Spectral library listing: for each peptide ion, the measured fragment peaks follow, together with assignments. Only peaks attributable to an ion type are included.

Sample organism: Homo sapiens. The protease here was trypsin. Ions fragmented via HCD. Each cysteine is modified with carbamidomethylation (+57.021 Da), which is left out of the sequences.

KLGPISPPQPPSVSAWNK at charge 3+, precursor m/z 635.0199
101.071 | 6.3 imm. Q; 129.102 | 34.7 y1-H2O; 130.086 | 13.0 y1-NH3; 147.112 | 21.5 y1; 173.128 | 18.8 int IS-CO;
195.112 | 6.2 int PP; 201.122 | 5.6 int IS; 226.117 | 19.9 int PQ; 261.154 | 11.6 y2; 282.143 | 5.4 int SPP;
323.169 | 25.7 int PPQ; 338.211 | 9.9 b7-H2O^2; 347.216 | 12.1 b7^2; 355.196 | 8.3 int GPIS; 444.730 | 20.3 y8^2;
447.233 | 9.8 y3; 493.256 | 82.8 y9^2; 509.342 | 10.1 b5; 518.269 | 6.0 y4; 539.279 | 8.0 int PPSVSA;
578.363 | 47.1 b6-H2O; 596.373 | 56.2 b6; 605.301 | 15.2 y5; 693.426 | 16.5 b7; 704.368 | 7.1 y6;
791.401 | 17.5 y7; 888.452 | 61.3 y8; 890.538 | 5.9 a9; 900.526 | 12.0 b9-H2O; 918.536 | 65.7 b9;
985.505 | 100.0 y9; 1096.533 | 5.8 y10-NH3
Assignment confidence: 99%

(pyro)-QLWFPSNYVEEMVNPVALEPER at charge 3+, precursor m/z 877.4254
157.097 | 4.1 int PS-CO; 158.093 | 3.0 y1-NH3; 159.091 | 100.0 imm. W; 167.082 | 4.9 int PS-H2O; 175.119 | 19.7 y1;
185.093 | 4.7 int PS; 197.128 | 7.0 a2; 199.108 | 3.2 int EP-CO; 227.102 | 5.4 int EP; 259.092 | 5.8 int EE;
268.165 | 5.4 int PVA; 278.114 | 3.3 int NY; 281.125 | 7.3 int PSN-H2O; 299.134 | 20.1 int PSN; 377.184 | 4.1 int NYV;
383.207 | 6.8 a3; 384.189 | 14.6 y3-NH3; 401.215 | 41.6 y3; 411.204 | 36.8 b3; 462.199 | 18.4 int PSNY;
530.263 | 7.7 y4; 643.345 | 7.4 y5; 714.379 | 26.7 y6; 910.493 | 57.2 y8; 1019.451 | 5.8 b8;
1024.546 | 28.2 y9; 1123.605 | 8.1 y10; 1254.653 | 6.3 y11; 1383.708 | 5.7 y12; 1512.754 | 7.6 y13;
1611.801 | 5.6 y14
Assignment confidence: 99%

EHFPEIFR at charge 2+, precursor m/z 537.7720
110.072 | 12.3 imm. H; 120.081 | 5.4 imm. F; 158.092 | 2.0 y1-NH3; 175.119 | 9.4 y1; 199.108 | 2.1 int PE-CO;
227.102 | 8.1 int PE; 239.114 | 5.0 a2; 245.129 | 1.2 int FP; 249.098 | 69.6 b2-H2O; 257.139 | 5.0 int HF-CO;
261.159 | 1.0 int IF; 267.109 | 56.8 b2; 285.134 | 5.6 int HF; 305.161 | 3.4 y2-NH3; 322.187 | 3.6 y2;
331.187 | 3.0 y5^2; 340.186 | 5.0 int PEI; 374.171 | 2.5 int FPE; 396.166 | 13.6 b3-H2O; 404.720 | 1.3 y6^2;
414.177 | 29.9 b3; 418.245 | 1.5 y3-NH3; 435.271 | 10.3 y3; 473.250 | 4.3 y7^2; 487.254 | 2.1 int FPEI;
528.767 | 4.3 p-H2O^2; 564.314 | 4.5 y4; 643.358 | 1.3 y5-H2O; 644.340 | 4.8 y5-NH3; 661.366 | 100.0 y5;
790.422 | 1.5 y6-H2O; 791.410 | 3.2 y6-NH3; 808.434 | 53.6 y6
Assignment confidence: 99%